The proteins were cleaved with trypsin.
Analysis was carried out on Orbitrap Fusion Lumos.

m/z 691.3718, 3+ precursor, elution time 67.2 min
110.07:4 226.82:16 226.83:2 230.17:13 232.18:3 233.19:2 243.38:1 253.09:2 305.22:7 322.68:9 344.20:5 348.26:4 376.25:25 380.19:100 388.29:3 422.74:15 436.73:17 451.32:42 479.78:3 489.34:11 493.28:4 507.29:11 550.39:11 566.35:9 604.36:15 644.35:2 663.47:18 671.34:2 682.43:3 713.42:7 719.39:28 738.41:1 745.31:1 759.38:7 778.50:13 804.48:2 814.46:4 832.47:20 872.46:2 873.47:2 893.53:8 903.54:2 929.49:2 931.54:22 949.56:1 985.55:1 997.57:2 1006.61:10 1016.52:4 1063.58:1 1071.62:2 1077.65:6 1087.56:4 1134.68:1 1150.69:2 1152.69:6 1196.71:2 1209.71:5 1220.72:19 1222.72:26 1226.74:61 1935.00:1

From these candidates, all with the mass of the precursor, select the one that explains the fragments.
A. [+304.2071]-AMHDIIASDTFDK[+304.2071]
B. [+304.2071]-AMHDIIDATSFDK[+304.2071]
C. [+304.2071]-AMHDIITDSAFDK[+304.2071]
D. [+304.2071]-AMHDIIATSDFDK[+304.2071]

Select A ([+304.2071]-AMHDIIASDTFDK[+304.2071]).

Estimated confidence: near certain, 99%
Peak annotations: 110.07 -> H immonium, 253.09 -> int(HD), 305.22 -> intact tag, 322.68 -> b3 2+, 348.26 -> a1, 376.25 -> b1, 380.19 -> b4 2+, 436.73 -> b5 2+, 451.32 -> y1, 493.28 -> b6 2+, 507.29 -> b2, 566.35 -> y2, 644.35 -> b3, 671.34 -> b10-H2O 2+, 713.42 -> y3, 759.38 -> b4, 814.46 -> y4, 872.46 -> b5, 873.47 -> b5 isotope, 929.49 -> y5, 985.55 -> b6, 1016.52 -> y6, 1087.56 -> y7
Probable co-eluting peptide: [+304.2071]-ALDDLVK[+304.2071] [z=2] - 489.34 -> b2, 550.39 -> y2, 604.36 -> b3, 663.47 -> y3, 719.39 -> b4, 778.50 -> y4, 832.47 -> b5, 893.53 -> y5, 931.54 -> b6, 1006.61 -> y6